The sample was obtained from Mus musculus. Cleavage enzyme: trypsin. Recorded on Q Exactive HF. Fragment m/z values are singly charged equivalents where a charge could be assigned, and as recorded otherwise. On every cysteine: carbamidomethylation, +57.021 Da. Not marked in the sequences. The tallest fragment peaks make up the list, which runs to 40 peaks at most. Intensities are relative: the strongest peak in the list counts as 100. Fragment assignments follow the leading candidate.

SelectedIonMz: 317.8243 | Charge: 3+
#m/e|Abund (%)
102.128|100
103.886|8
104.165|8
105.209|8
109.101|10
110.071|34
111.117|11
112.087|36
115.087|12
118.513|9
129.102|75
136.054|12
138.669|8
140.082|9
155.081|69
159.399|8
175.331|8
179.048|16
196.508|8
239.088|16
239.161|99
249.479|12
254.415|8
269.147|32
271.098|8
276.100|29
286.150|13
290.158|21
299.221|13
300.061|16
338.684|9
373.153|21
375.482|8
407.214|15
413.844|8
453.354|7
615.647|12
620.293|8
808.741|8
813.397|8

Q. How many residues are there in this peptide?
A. The peptide has 7 residues.

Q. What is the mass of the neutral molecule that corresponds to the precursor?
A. By the relation M = (m/z − 1.00728) × 3, M is 950.451 Da.

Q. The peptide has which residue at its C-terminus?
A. Cysteine (C).

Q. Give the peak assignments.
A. 179.05 = y1, 276.10 = y2, 373.15 = y3, 286.15 = b2, 290.16 = b4++, 338.68 = b5++, 110.07 = Imm-H, 112.09 = Imm-R-NH3

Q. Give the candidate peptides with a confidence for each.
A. REHRPPC
Confidence: fairly high, 95%

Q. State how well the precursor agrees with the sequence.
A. The m/z should be 317.8241 in theory, so the error is +0.6 ppm.